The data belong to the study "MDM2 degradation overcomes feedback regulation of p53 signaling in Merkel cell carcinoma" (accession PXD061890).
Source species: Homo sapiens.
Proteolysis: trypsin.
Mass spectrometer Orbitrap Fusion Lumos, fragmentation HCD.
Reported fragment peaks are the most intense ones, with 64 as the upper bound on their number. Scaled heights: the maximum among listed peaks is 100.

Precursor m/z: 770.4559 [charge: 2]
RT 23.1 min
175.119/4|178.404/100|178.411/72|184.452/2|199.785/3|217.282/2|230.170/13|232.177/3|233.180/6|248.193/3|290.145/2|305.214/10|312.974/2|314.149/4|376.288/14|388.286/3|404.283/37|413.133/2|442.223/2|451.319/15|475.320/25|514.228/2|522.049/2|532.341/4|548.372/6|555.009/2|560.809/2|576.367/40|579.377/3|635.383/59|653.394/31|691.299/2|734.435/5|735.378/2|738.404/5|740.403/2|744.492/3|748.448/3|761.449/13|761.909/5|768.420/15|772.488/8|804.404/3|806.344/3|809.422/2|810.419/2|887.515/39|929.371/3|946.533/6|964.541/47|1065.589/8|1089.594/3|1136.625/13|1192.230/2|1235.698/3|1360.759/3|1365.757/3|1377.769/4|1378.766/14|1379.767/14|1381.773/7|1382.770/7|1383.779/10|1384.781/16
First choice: (tmtpro)-VATPVDW(ox)K(tmtpro) - fairly high
Formula: C59[13C]14H116N12[15N]4O19
Mass error: +1.2 ppm
Matched intensity: 53%
Backbone bonds with an ion: 6 of 7
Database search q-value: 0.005
Protein's organism: Homo sapiens
Measured neutral mass: 1538.897 Da
Peak annotations: 305.214 (tag ion), 376.288 (a1), 404.283 (b1), 451.319 (y1), 475.320 (b2), 514.228 (int(PVDW(ox))), 548.372 (a3), 576.367 (b3), 635.383 (y2-H2O), 653.394 (y2), 744.492 (a5), 761.449 (precursor-H2O++), 768.420 (y3), 772.488 (b5), 887.515 (b6), 946.533 (y5-H2O), 964.541 (y5), 1065.589 (y6), 1089.594 (b7), 1136.625 (y7)